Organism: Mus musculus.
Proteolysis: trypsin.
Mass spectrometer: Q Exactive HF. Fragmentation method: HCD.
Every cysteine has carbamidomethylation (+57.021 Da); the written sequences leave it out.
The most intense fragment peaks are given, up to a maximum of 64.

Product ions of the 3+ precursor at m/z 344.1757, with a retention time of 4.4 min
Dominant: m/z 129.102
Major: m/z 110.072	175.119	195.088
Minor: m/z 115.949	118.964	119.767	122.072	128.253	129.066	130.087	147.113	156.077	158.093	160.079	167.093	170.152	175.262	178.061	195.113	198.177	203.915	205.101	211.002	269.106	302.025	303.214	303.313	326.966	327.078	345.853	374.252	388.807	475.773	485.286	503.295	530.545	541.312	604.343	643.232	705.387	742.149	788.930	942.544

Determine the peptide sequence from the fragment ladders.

Precursor m/z 344.1757, charge 3+, neutral mass 1029.505 Da.

y ladder as read from the C-terminus, with water plus a proton (19.018) as the base:
y1 175.119: +156.101 = R
y2 303.214: +128.095 = K
y3 374.252: +71.038 = A
y4 503.295: +129.043 = E
y5 604.343: +101.048 = T
y6 705.387: +101.044 = T
End of the y ladder to MH+: 325.13 = an open gap

The steps fix [325.13]TTEAKR, where a mass stands for residues that they leave open.

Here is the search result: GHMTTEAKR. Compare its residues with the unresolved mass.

325.13: GHM, 325.121 by calculation
The whole peptide comes to 1029.503 Da, against 1029.505 measured.

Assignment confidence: 0.99
Ions assigned:
175.119: y1+
303.214: y2+
374.252: y3+
503.295: y4+
604.343: y5+
705.387: y6+
195.088: b2+
158.093: y1-NH3+
485.286: y4-H2O+
167.093: a2+
269.106: int. HM
110.072: immonium H